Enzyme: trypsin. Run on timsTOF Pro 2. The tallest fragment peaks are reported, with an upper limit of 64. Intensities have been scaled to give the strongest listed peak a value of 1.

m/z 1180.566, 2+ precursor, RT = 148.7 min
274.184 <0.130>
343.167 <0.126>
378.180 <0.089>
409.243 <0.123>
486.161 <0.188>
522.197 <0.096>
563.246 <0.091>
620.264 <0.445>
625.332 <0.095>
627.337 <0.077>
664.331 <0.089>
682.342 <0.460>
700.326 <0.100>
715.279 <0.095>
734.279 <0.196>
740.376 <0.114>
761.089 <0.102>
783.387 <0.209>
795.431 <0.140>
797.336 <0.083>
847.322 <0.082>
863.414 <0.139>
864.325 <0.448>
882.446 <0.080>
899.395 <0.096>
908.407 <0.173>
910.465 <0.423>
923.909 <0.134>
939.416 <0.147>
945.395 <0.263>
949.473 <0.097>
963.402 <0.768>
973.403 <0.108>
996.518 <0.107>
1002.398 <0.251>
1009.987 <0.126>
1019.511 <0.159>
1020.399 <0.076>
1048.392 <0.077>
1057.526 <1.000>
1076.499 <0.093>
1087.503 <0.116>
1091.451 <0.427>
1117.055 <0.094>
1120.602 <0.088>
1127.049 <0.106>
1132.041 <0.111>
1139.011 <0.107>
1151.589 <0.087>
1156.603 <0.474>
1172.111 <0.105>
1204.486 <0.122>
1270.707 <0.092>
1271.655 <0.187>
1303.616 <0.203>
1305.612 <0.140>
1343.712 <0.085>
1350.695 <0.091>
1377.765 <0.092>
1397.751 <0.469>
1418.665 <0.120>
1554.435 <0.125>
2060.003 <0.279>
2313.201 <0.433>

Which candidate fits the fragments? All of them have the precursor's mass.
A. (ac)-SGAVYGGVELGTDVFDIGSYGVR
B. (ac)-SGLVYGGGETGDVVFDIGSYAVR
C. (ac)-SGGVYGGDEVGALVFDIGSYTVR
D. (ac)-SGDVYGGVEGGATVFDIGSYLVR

C, (ac)-SGGVYGGDEVGALVFDIGSYTVR.

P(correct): 99%
Peak assignments: 274.184: y2; 343.167: b4; 563.246: b6; 620.264: b7; 625.332: y5; 664.331: y6-18; 682.342: y6; 795.431: y7; 864.325: b9; 910.465: y8; 945.395: b10-18; 963.402: b10; 1002.398: b11-18; 1057.526: y9; 1091.451: b12; 1156.603: y10; 1303.616: b14; 1397.751: y13